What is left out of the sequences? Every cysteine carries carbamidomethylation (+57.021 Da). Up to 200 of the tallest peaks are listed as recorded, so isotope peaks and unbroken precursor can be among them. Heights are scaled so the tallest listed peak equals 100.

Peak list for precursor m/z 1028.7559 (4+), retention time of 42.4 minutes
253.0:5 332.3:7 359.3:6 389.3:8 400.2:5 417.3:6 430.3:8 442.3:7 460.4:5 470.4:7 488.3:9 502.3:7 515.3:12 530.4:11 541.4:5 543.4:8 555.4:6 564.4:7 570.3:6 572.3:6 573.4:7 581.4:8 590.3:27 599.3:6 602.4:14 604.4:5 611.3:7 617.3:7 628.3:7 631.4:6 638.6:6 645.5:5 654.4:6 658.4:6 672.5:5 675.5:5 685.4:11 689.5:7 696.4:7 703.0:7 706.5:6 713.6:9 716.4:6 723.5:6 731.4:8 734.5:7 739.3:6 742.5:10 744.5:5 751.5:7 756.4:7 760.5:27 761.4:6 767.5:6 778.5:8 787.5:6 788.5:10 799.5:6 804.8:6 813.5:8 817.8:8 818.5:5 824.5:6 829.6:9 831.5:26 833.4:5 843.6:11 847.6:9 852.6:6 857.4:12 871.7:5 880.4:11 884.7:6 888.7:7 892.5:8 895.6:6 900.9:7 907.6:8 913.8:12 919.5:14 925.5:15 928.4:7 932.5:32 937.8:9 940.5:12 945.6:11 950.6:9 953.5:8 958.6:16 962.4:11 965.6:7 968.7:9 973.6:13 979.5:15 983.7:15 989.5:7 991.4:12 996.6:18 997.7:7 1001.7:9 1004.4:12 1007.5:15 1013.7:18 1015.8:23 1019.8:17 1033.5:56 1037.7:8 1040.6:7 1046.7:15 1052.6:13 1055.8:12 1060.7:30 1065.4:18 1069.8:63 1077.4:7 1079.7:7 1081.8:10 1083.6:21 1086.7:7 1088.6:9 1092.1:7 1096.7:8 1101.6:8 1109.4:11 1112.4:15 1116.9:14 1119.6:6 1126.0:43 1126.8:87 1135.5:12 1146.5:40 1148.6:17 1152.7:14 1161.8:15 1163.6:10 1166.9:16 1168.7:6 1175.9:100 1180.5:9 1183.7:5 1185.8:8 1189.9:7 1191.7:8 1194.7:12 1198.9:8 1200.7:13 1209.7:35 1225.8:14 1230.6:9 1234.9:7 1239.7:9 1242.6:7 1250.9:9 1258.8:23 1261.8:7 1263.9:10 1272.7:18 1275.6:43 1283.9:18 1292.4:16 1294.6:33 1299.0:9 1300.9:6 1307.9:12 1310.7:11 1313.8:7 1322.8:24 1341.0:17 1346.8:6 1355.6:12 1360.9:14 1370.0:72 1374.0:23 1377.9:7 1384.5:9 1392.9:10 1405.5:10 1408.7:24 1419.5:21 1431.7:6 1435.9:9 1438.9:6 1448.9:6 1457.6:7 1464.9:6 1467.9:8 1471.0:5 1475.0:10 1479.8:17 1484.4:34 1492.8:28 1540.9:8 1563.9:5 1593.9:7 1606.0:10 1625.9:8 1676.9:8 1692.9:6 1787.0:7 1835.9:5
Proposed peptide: GYPVLKEADDALVSQAEHTLLVTDDGVEITTAGIHDFDG - firm
Modified residues: none
Calculated monoisotopic mass: 4110.9910 Da
Matched intensity: 29%
Observed mass: 4110.994 Da
Ion assignments:
* 1175.9 = b22(2+)
* 1370.0 = b26(2+)
* 1069.8 = b20(2+)
* 1033.5 = y10
* 1275.6 = y12
* 1126.0 = b21(2+)
* 1146.5 = y11
* 932.5 = y9
* 590.3 = y5
* 760.5 = y7
* 831.5 = y8
* 1419.5 = b27(2+)
* 1283.9 = b24(2+)
* 1272.7 = b12
* 1360.9 = b26-H2O(2+)
* 973.6 = b9
* 945.6 = a9
* 530.4 = b5
* 1163.6 = y22(2+)
* 1263.9 = y24(2+)
* 1088.6 = b10
* 829.6 = b16(2+)
* 1676.9 = b32(2+)
* 1787.0 = b17
* 658.4 = b6
* 417.3 = b4
* 761.4 = y7 M+1
* 1431.7 = y14
* 787.5 = b7
* 572.3 = y5-H2O

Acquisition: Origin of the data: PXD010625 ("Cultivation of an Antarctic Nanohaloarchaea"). Sample details: run type: fraction series; organism: Candidatus Nanohaloarchaeum antarcticus with Halorubrum lacusprofundi (enrichment co-culture); material: cells (whole cell protein extract); extract: SDS-PAGE gel slice, in-gel trypsin digest; fraction: gel slice below 52 kDa. Proteolysis: trypsin. The data come from Orbitrap Fusion Lumos. Low-resolution MS/MS; allow 0.5 m/z on fragment masses.